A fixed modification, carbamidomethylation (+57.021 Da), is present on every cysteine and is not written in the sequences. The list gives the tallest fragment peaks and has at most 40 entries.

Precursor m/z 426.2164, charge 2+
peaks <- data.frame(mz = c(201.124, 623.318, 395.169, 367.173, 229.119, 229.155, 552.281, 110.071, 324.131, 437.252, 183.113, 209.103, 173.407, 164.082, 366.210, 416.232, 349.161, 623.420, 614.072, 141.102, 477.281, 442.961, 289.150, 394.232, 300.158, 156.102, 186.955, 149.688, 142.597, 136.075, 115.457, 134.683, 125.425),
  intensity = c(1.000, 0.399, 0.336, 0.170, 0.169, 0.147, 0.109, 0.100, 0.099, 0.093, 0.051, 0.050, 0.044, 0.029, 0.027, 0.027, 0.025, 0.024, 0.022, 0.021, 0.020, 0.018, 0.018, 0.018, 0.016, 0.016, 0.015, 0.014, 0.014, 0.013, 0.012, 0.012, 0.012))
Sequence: DLADAHPL
Probability correct: 99%
Error: -0.3 ppm | Cleavages seen: 5 of 7 | From protein: Threonine synthase (thrC, A0A0D8FX78) | Residues whose order the peaks leave open: D1-L2, P7-L8
Fragment matches:
* 110.071 = immonium H
* 201.124 = a2
* 209.103 = internal AH
* 229.119 = b2
* 229.155 = y2
* 300.158 = b3
* 324.131 = internal DAH
* 366.210 = y3
* 395.169 = internal ADAH
* 437.252 = y4
* 552.281 = y5
* 623.318 = y6

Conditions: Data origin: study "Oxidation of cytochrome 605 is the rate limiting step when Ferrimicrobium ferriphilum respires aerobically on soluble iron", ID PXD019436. Derived from Ferrimicrobium acidiphilum DSM 19497. Conditions of this sample: strain: DSM 19497; material: cells. For digestion, trypsin was used. The mass spectrometer used was Orbitrap Fusion, with HCD as the fragmentation method.